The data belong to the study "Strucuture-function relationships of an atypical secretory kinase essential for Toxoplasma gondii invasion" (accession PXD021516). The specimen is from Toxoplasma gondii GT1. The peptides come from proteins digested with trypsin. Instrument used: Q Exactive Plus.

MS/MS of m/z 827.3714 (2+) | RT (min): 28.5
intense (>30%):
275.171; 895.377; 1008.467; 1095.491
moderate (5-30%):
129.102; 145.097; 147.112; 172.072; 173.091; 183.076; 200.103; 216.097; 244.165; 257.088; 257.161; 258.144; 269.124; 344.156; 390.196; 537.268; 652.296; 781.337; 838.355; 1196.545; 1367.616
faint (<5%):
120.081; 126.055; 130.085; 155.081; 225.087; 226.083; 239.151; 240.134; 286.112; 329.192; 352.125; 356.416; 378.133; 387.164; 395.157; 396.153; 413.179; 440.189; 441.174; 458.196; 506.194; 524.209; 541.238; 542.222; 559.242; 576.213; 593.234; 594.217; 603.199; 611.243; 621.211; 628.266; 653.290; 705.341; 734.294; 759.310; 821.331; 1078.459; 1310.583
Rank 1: ATNGNTSLGGEDFDQK, probability 0.99
Modified residues: none; Calculated mass: 1652.7278 Da; Explained intensity: 81%; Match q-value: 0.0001; Protein match: Heat shock protein (TGGT1_251780, S7V012); Protein positions: 320-335; Taxon: Toxoplasma gondii; Neutral mass: 1652.728 Da; Order not shown by the fragments: A1-T2
Interpreted peaks:
147.112  y1
275.171  y2
390.196  y3
537.268  y4
652.296  y5
781.337  y6
838.355  y7
895.377  y8
1008.467  y9
1095.491  y10
1196.545  y11
1310.583  y12
1367.616  y13
173.091  b2
344.156  b4
458.196  b5
559.242  b6
129.102  y1-H2O
130.085  y1-NH3
257.161  y2-H2O
258.144  y2-NH3
821.331  y7-NH3
1078.459  y10-NH3
155.081  b2-H2O
269.124  b3-H2O
440.189  b5-H2O
441.174  b5-NH3
541.238  b6-H2O
542.222  b6-NH3
628.266  b7-H2O
145.097  a2
172.072  int. NG
216.097  int. TN
286.112  int. NGN
387.164  int. TNGN
120.081  Imm-F